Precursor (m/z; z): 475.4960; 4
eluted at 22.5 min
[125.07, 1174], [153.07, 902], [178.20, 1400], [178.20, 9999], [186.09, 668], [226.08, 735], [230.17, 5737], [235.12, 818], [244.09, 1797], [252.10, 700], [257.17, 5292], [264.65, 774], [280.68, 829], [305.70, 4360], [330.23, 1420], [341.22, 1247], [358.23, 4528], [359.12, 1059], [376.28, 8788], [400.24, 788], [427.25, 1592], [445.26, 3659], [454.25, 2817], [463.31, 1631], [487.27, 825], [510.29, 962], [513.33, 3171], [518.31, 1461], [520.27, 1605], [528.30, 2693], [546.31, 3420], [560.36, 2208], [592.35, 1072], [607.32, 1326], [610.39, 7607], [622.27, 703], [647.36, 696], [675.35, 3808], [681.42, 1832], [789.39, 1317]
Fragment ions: y1 = 376.28 | y3 = 610.39 | cleaved tag = 230.17 | y2^2 = 257.17 | b1 = 358.23 | y3^2 = 305.70 | b4 = 675.35 | b2 = 445.26 | b3 = 546.31 | y2 = 513.33 | y6-NH3^2 = 454.25 | b3-H2O = 528.30 | y4 = 681.42 | internal-EN = 244.09 | y7^2 = 520.27 | b2-H2O = 427.25 | a3 = 518.31 | a1 = 330.23 | b5 = 789.39 | y4^2 = 341.22 | internal-DQD = 359.12 | internal-PH = 235.12 | internal-EN-H2O = 226.08 | a4 = 647.36 | internal-NA = 186.09
Best hit: [+229.1629]-QSTENADQDAPHK[+229.1629]
Certainty: 99%
Other possibilities: none
Modifications: a TMT 6/10/11-plex tag on the N-terminus and a TMT 6/10/11-plex tag on K13
Theoretical neutral mass: 1897.9536 Da
Mass error: +0.7 ppm
Source protein: Protein O-mannosyl-transferase TMTC3 (Tmtc3, Q8BRH0)
Position in protein: 879-891

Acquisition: The sample is from Mus musculus. The sample: run type: fraction series; material: liver; genotype: Hlcs floxed; time: 24 h fasted; tmt mix: eGFP-injected control and iCre-injected Hlcs liver knockout; fraction: 8. Protein cleavage by trypsin. The measurements used Orbitrap Fusion Lumos as the mass spectrometer and HCD for fragmentation.